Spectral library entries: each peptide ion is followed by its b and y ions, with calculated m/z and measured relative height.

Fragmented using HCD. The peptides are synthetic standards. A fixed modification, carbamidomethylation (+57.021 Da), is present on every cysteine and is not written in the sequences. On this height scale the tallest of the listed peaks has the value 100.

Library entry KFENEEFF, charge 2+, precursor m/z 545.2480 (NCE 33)
1. {166.086, 100.00} y1
2. {276.171, 7.00} b2
3. {313.155, 29.00} y2
4. {405.213, 10.00} b3
5. {519.256, 6.00} b4
6. {648.299, 23.00} b5
7. {777.341, 49.00} b6
8. {924.410, 18.01} b7

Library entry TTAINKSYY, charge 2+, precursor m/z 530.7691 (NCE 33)
1. {182.081, 100.00} y1
2. {203.103, 83.01} b2
3. {274.140, 24.00} b3
4. {345.145, 21.00} y2
5. {394.203, 4.00} y6++
6. {501.267, 4.00} b5
7. {560.271, 39.99} y4
8. {629.362, 5.00} b6
9. {674.314, 73.00} y5
10. {716.394, 20.00} b7
11. {787.398, 49.00} y6
12. {858.436, 77.98} y7
13. {879.457, 6.00} b8
14. {959.483, 8.00} y8

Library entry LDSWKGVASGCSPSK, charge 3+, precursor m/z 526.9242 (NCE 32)
1. {147.113, 8.00} y1
2. {229.118, 43.99} b2
3. {234.145, 8.00} y2
4. {289.634, 4.00} y5++
5. {316.150, 4.00} b3
6. {318.145, 2.00} y6++
7. {331.198, 49.00} y3
8. {361.661, 9.00} y7++
9. {397.179, 1.00} y8++
10. {418.230, 26.00} y4
11. {502.230, 2.00} b4
12. {539.271, 60.99} y11++
13. {578.260, 18.99} y5
14. {630.325, 4.00} b5
15. {632.311, 11.00} y12++
16. {635.282, 54.98} y6
17. {675.827, 54.00} y13++
18. {687.346, 11.00} b6
19. {722.314, 87.99} y7
20. {733.341, 83.98} y14++
21. {786.414, 14.00} b7
22. {793.351, 71.00} y8
23. {857.452, 8.00} b8
24. {892.419, 15.00} y9
25. {949.441, 100.00} y10
26. {1077.536, 18.99} y11

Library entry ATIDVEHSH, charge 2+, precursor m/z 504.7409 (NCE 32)
1. {156.077, 13.00} y1
2. {173.092, 36.01} b2
3. {243.109, 22.00} y2
4. {362.156, 12.00} y6++
5. {380.168, 18.99} y3
6. {418.698, 12.00} y7++
7. {469.222, 11.00} y8++
8. {509.210, 23.00} y4
9. {608.279, 28.00} y5
10. {723.306, 100.00} y6
11. {836.390, 38.99} y7

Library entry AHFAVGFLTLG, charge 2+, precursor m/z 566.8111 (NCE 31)
1. {189.123, 58.01} y2
2. {209.103, 28.00} b2
3. {290.171, 11.00} y3
4. {356.172, 24.00} b3
5. {365.687, 10.00} b7++
6. {422.229, 5.00} b8++
7. {427.209, 29.00} b4
8. {472.753, 20.00} b9++
9. {526.277, 42.99} b5
10. {583.299, 40.99} b6
11. {607.345, 1.00} y6
12. {730.367, 100.00} b7
13. {843.451, 43.99} b8
14. {944.499, 30.00} b9

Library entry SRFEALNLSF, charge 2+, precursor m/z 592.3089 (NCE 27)
1. {166.086, 36.01} y1
2. {244.140, 1.00} b2
3. {253.118, 56.98} y2
4. {352.690, 3.00} b6++
5. {366.202, 4.00} y3
6. {409.711, 18.01} b7++
7. {466.253, 20.00} b8++
8. {480.245, 1.00} y4
9. {509.769, 15.00} b9++
10. {520.251, 5.00} b4
11. {591.289, 15.00} b5
12. {704.373, 31.01} b6
13. {818.416, 100.00} b7
14. {931.500, 66.99} b8
15. {1018.532, 27.00} b9

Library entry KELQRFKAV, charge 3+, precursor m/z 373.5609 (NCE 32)
1. {118.086, 79.08} y1
2. {189.123, 53.75} y2
3. {258.145, 5.97} b2
4. {317.218, 14.92} y3
5. {371.229, 2.99} b3
6. {374.727, 7.46} y6++
7. {401.732, 16.42} b6++
8. {431.269, 43.29} y7++
9. {464.287, 11.94} y4
10. {465.780, 8.96} b7++
11. {495.790, 41.80} y8++
12. {499.287, 2.99} b4
13. {501.298, 11.94} b8++
14. {620.388, 19.41} y5
15. {748.446, 56.71} y6
16. {802.457, 100.00} b6
17. {861.531, 11.94} y7

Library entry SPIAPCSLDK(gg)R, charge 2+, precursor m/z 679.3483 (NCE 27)
1. {175.119, 6.00} y1
2. {185.092, 7.00} b2
3. {298.176, 25.00} b3
4. {369.213, 37.99} b4
5. {417.257, 16.00} y2
6. {495.245, 25.00} y7++
7. {530.764, 17.00} y8++
8. {532.284, 4.00} y3
9. {635.832, 8.00} y10++
10. {732.400, 5.00} y5
11. {892.431, 4.00} y6
12. {989.483, 100.00} y7
13. {1060.520, 32.01} y8
14. {1173.604, 9.00} y9

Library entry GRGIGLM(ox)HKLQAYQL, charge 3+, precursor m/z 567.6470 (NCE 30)
1. {132.102, 33.33} y1
2. {214.130, 3.03} b2
3. {260.160, 24.24} y2
4. {277.674, 2.02} b6++
5. {351.192, 2.02} b7++
6. {384.235, 5.05} b4
7. {419.721, 5.05} b8++
8. {423.224, 3.03} y3
9. {441.257, 6.06} b5
10. {483.769, 16.16} b9++
11. {494.261, 3.03} y4
12. {540.311, 14.14} b10++
13. {554.341, 18.18} b6
14. {604.340, 33.33} b11++
15. {630.842, 5.05} y10++
16. {639.859, 74.76} b12++
17. {701.376, 11.11} b7
18. {721.390, 100.00} b13++
19. {744.406, 2.02} y13++
20. {785.420, 31.32} b14++
21. {838.435, 8.08} b8
22. {863.499, 1.01} y7
23. {966.530, 2.02} b9
24. {1000.557, 2.02} y8

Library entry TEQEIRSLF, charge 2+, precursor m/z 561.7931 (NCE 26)
1. {166.086, 37.99} y1
2. {231.098, 52.00} b2
3. {279.170, 5.00} y2
4. {359.156, 10.00} b3
5. {366.202, 2.00} y3
6. {379.196, 2.00} b6++
7. {422.712, 12.00} b7++
8. {446.748, 22.00} y7++
9. {479.254, 7.00} b8++
10. {488.199, 11.00} b4
11. {511.269, 3.00} y8++
12. {522.303, 26.00} y4
13. {601.283, 2.00} b5
14. {635.388, 31.01} y5
15. {757.384, 8.00} b6
16. {764.430, 47.00} y6
17. {844.416, 18.01} b7
18. {892.489, 100.00} y7
19. {957.500, 23.00} b8
20. {1021.531, 4.00} y8

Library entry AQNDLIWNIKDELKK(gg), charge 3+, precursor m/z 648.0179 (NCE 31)
1. {200.103, 56.01} b2
2. {261.156, 32.01} y1
3. {314.146, 5.00} b3
4. {389.251, 15.00} y2
5. {429.173, 6.00} b4
6. {437.753, 4.00} y6++
7. {494.295, 4.00} y7++
8. {502.335, 8.00} y3
9. {542.257, 3.00} b5
10. {551.317, 12.00} y8++
11. {631.377, 7.00} y4
12. {644.356, 60.01} y9++
13. {655.341, 2.00} b6
14. {700.898, 46.00} y10++
15. {746.404, 18.01} y5
16. {757.440, 27.00} y11++
17. {814.954, 31.01} y12++
18. {871.975, 100.00} y13++
19. {874.499, 22.00} y6
20. {987.583, 10.00} y7
21. {1101.626, 14.00} y8
22. {1287.706, 18.99} y9
23. {1400.790, 4.00} y10

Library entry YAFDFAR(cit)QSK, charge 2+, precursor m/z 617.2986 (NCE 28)
1. {147.113, 5.00} y1
2. {234.145, 14.00} y2
3. {235.108, 100.00} b2
4. {362.203, 26.00} y3
5. {369.201, 3.00} y6++
6. {382.176, 5.00} b3
7. {497.203, 14.00} b4
8. {500.248, 18.99} y8++
9. {519.289, 12.00} y4
10. {535.767, 3.00} y9++
11. {590.326, 27.00} y5
12. {737.394, 40.99} y6
13. {852.421, 52.98} y7
14. {999.489, 75.00} y8
15. {1070.526, 18.99} y9